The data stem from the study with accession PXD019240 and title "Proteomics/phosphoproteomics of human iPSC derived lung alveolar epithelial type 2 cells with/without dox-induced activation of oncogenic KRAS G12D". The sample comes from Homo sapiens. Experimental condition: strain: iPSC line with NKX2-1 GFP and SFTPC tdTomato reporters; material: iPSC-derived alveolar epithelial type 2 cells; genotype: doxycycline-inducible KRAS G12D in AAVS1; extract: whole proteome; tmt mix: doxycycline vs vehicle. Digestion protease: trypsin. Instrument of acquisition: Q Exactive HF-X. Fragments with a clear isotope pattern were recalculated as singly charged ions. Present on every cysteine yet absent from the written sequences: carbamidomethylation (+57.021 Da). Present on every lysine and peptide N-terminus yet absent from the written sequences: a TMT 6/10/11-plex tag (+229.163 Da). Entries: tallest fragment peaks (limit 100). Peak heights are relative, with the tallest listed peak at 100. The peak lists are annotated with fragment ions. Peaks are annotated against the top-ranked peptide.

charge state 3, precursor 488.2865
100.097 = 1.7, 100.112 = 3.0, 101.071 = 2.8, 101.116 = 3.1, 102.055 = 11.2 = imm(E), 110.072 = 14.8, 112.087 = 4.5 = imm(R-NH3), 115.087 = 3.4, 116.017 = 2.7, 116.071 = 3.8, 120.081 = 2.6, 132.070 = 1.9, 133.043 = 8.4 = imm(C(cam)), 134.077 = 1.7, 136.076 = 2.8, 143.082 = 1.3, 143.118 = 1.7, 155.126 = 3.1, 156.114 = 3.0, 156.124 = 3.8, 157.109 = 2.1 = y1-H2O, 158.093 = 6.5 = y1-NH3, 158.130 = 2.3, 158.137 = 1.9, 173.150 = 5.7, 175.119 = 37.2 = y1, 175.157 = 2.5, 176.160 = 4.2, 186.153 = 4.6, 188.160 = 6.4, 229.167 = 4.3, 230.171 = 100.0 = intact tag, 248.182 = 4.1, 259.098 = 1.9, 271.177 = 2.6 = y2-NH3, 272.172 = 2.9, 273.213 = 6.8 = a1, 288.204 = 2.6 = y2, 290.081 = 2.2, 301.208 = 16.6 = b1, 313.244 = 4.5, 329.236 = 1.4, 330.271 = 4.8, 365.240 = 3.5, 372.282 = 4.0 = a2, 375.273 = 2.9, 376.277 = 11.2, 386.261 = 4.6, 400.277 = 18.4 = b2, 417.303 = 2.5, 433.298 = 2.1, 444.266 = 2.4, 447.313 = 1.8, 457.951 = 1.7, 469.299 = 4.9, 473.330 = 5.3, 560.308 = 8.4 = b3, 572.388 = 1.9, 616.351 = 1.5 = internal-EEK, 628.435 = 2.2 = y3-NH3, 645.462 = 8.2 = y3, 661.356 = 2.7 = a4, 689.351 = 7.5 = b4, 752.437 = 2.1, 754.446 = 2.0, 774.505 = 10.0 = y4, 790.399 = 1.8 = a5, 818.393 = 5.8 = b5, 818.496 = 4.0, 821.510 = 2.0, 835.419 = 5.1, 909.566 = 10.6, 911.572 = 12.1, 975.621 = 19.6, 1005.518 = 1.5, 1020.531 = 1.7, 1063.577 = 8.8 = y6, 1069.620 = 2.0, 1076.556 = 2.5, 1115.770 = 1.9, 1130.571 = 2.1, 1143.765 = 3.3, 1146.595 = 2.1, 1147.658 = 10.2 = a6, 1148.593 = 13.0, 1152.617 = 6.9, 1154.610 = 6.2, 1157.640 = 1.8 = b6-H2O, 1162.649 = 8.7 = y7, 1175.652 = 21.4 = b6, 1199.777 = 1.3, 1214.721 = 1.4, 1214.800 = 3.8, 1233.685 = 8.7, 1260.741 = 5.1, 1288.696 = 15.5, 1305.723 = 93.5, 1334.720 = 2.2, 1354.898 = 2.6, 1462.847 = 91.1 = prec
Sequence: AVCEEKIR
Conf.: 99%
Other contenders: -
Mods: only the fixed ones | Chemical formula: C57[13C]8H113N15[15N]2O18S | Precursor error: -0.2 ppm | Matched intensity: 51% | Source protein: Malonate--CoA ligase ACSF3, mitochondrial (ACSF3, Q4G176) | Order not shown by the fragments: none